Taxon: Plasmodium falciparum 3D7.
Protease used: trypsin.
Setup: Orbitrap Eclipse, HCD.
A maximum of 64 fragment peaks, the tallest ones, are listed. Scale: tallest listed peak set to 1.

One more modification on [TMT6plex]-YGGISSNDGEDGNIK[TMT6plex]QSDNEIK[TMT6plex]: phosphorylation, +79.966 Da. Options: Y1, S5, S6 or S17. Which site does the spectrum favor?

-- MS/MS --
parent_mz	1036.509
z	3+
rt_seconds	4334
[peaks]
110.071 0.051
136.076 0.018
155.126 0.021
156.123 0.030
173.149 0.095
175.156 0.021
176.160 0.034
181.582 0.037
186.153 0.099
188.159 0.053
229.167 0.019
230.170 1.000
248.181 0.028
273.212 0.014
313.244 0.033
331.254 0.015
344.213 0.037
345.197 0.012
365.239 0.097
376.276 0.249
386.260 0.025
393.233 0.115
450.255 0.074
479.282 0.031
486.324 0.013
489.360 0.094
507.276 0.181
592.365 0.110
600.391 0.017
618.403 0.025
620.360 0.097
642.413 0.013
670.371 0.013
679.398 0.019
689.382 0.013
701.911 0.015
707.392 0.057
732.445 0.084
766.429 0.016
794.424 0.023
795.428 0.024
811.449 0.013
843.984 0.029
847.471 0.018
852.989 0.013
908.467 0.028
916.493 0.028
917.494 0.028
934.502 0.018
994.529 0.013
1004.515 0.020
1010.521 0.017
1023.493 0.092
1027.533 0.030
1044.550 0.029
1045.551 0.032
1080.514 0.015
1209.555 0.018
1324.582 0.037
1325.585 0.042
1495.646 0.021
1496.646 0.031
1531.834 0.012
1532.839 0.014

So it is S17: [TMT6plex]-YGGISSNDGEDGNIK[TMT6plex]QS[Phospho]DNEIK[TMT6plex]. Putting the modification on S17 matches b6 at 794.424, b7 at 908.467 and b11 at 1324.582; putting it on S6 does not. Checked against b5 at 707.392, b7 at 908.467 and b11 at 1324.582: S17 fits, no fit for S5. S17 fits b1 at 393.233, b3 at 507.276 and b4 at 620.360; the alternative, Y1, fails to.

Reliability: 0.99
Peak identities: {"136.08": "imm. Y", "230.17": "tag ion", "365.24": "a1", "376.28": "y1", "393.23": "b1", "450.26": "b2", "479.28": "a3", "486.32": "int. K[TMT6plex]Q", "489.36": "y2", "507.28": "b3", "592.37": "a4", "600.39": "y3-H2O", "618.40": "y3", "620.36": "b4", "642.41": "int. GNIK[TMT6plex]", "679.40": "a5", "689.38": "b5-H2O", "707.39": "b5", "732.45": "y4", "766.43": "a6", "794.42": "b6", "847.47": "y5", "908.47": "b7", "916.49": "y6-H3PO4", "917.49": "y6-H3PO4 isotope", "1023.49": "b8", "1044.55": "y7-H3PO4", "1045.55": "y7-H3PO4 isotope", "1080.51": "b9", "1209.56": "b10", "1324.58": "b11", "1325.59": "b11 isotope", "1495.65": "b13", "1496.65": "b13 isotope"}